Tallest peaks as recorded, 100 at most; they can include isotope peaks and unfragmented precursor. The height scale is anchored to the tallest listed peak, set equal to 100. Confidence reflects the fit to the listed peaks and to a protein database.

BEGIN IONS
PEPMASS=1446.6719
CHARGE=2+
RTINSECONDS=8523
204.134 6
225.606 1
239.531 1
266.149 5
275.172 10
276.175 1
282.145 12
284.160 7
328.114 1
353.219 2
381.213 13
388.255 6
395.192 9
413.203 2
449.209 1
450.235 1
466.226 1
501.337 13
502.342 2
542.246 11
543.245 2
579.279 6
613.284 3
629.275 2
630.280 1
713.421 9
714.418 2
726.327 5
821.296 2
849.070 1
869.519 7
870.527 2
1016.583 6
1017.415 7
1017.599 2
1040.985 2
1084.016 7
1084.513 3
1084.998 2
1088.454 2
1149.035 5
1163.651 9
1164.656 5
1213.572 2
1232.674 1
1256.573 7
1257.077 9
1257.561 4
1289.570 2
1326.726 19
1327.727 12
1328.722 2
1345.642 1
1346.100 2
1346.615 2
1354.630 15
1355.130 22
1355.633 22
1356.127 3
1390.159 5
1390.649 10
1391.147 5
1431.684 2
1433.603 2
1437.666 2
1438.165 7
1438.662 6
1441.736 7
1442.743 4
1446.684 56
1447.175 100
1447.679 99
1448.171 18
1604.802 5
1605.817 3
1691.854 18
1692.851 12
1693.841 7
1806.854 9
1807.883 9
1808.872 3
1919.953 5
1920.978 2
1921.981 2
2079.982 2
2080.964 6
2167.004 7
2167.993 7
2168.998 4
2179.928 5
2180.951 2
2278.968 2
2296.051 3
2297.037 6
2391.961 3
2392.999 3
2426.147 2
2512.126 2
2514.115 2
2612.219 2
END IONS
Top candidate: (ac)-AAPVSEESC(cam)LDSYDYFFRPDLLAGK (confidence 99%)
Chemical formula: C130H190N30O43S | Precursor mass error: -1.1 ppm | Explained intensity: 54% | Bond coverage: 21 of 24 | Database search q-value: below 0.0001 | Protein match: Peroxisomal 2,4-dienoyl-CoA reductase [(3E)-enoyl-CoA-producing] (NEMVEDRAFT_v1g219165, A7SXR1) | Observed mass: 2891.329 Da
Marked peaks:
204.134  y2
266.149  int. PVS-H2O
275.172  y3
276.175  y3 iso1
282.145  b3
284.160  int. PVS
353.219  a4
381.213  b4
388.255  y4
413.203  int. PVSE
450.235  b5-H2O
501.337  y5
502.342  y5 iso1
542.246  int. PVSEE
543.245  int. PVSEE iso1
579.279  b6-H2O
629.275  int. PVSEES
630.280  int. PVSEES iso1
713.421  y7
714.418  y7 iso1
726.327  b7
869.519  y8
870.527  y8 iso1
1016.583  y9
1084.016  y18++
1084.513  y18++ iso1
1163.651  y10
1164.656  y10 iso1
1256.573  y21++
1257.077  y21++ iso1
1326.726  y11
1327.727  y11 iso1
1328.722  y11 iso2
1345.642  y23-H2O++
1346.100  y23-NH3++
1354.630  y23++
1355.130  y23++ iso1
1355.633  y23++ iso2
1356.127  y23++ iso3
1390.159  y24++
1390.649  y24++ iso1
1391.147  y24++ iso2
1433.603  b13-H2O
1437.666  p-H2O++
1438.165  p-NH3++
1438.662  p-NH3++ iso1
1441.736  y12
1442.743  y12 iso1
1604.802  y13
1605.817  y13 iso1
1691.854  y14
1692.851  y14 iso1
1693.841  y14 iso2
1806.854  y15
1919.953  y16
2079.982  y17
2167.004  y18
2167.993  y18 iso1
2168.998  y18 iso2
2179.928  b18
2296.051  y19
2297.037  y19 iso1
2391.961  b20
2512.126  y21

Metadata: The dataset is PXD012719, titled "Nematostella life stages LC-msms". The sample material stems from Nematostella vectensis. Digestion was done with trypsin. Spectra were recorded on Q Exactive using HCD fragmentation.